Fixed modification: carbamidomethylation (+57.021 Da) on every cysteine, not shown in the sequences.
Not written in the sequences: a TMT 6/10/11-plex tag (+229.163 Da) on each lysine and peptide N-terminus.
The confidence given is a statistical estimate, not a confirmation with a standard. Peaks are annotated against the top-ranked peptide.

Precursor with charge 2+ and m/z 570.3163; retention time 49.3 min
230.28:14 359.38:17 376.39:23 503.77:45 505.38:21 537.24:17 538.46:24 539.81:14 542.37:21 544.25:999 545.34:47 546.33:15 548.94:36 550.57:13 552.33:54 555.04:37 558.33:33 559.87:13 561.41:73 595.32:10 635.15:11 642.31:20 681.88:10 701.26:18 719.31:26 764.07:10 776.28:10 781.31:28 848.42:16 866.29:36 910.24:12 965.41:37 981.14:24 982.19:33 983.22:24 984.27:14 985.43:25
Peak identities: 561.41 [precursor-H2O++], 719.31 [b5], 781.31 [y7], 866.29 [b6], 965.41 [b7]
Sequence: ESVSSFVR (very likely, 90%)
Modified residues: only the fixed ones
Formula: C47[13C]4H83N12[15N]O16
Mass error: -0.4 ppm
Explained intensity: 11%
Cleavages seen: 4 of 7
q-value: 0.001
Protein: BLOC-2 complex member HPS5 (HPS5, Q9UPZ3)
Organism: Homo sapiens
Order not shown by the fragments: S2-S5

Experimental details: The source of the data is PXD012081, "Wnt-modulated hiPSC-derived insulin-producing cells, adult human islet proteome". Sample origin: Homo sapiens. Experimental condition: run type: fraction series; material: hiPSC-derived pancreatic endocrine cells and adult pancreatic islets (mixed in TMT pool); extract: basic pH reversed-phase peptide fraction. Protein cleavage by trypsin. Acquisition: CID on Orbitrap Fusion. Low-resolution MS/MS; allow 0.5 m/z on fragment masses.